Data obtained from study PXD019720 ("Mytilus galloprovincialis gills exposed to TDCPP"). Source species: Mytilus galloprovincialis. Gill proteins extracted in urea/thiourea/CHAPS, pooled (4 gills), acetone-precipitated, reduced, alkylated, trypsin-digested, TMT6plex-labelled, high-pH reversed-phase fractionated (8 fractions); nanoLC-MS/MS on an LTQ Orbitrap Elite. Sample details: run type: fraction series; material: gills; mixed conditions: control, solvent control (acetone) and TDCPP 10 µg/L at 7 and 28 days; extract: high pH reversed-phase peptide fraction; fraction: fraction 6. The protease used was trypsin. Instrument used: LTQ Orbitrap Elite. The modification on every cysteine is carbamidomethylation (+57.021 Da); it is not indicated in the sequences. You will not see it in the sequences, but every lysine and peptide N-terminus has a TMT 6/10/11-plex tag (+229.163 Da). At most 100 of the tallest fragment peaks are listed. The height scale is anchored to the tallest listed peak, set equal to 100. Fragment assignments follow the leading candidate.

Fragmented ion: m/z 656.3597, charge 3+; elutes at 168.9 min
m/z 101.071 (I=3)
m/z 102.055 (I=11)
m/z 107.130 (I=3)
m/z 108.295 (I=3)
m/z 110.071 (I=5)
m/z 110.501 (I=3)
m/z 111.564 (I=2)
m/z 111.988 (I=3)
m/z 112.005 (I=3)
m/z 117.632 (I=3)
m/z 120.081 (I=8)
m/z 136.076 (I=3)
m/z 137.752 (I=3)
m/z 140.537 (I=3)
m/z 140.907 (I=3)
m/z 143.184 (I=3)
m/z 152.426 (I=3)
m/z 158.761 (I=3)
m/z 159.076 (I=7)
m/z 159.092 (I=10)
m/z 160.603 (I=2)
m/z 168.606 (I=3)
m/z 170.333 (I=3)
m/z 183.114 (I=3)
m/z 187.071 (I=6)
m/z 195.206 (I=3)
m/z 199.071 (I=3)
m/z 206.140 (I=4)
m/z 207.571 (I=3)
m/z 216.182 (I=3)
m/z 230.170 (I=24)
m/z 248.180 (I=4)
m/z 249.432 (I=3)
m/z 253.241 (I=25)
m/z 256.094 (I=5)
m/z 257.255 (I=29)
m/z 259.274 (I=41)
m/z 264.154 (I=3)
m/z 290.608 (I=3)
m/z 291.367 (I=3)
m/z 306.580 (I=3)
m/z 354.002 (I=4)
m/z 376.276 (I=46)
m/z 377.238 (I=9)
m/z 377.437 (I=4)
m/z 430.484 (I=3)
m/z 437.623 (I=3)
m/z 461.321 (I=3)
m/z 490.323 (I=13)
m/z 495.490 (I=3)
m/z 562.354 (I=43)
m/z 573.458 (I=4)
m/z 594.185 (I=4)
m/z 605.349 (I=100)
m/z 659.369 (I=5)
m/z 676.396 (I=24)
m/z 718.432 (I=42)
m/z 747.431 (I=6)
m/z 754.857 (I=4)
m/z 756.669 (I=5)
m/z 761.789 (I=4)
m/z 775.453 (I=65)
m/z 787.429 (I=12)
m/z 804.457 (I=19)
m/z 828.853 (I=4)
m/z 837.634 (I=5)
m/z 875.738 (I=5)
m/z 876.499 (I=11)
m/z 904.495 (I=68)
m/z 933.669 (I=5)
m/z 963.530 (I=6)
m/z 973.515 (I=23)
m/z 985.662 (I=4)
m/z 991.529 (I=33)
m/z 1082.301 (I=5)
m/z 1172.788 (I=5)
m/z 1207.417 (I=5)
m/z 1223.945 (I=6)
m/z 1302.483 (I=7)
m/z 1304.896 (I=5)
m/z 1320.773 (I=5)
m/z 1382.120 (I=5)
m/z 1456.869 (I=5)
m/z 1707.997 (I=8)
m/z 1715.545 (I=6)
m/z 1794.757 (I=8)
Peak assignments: 376.28 [y1 +K], 562.35 [y2 +W], 676.40 [y3 +N], 747.43 [y4 +A], 804.46 [y5 +G], 377.24 [b1 +F], 490.32 [b2 +I], 605.35 [b3 +D], 718.43 [b4 +L], 775.45 [b5 +G], 904.50 [b6 +E], 991.53 [b7 +S], 659.37 [y3-NH3], 787.43 [y5-NH3], 973.52 [b7-H2O], 876.50 [a6], 963.53 [a7], 159.08 [internal-SA], 187.07 [internal-GE], 102.06 [immonium E], 120.08 [immonium F], 159.09 [immonium W], 230.17 [cleaved tag]
Top hit: FIDLGESATGANWK, 99%
PTMs: only the fixed ones | Chemical formula: C84[13C]8H141N19[15N]2O26 | Monoisotopic mass: 1966.0566 Da | Precursor error: +0.4 ppm | Matched intensity: 64% | Cleavages seen: 12 of 13 | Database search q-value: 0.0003 | Residues the ladder does not order: A8-T9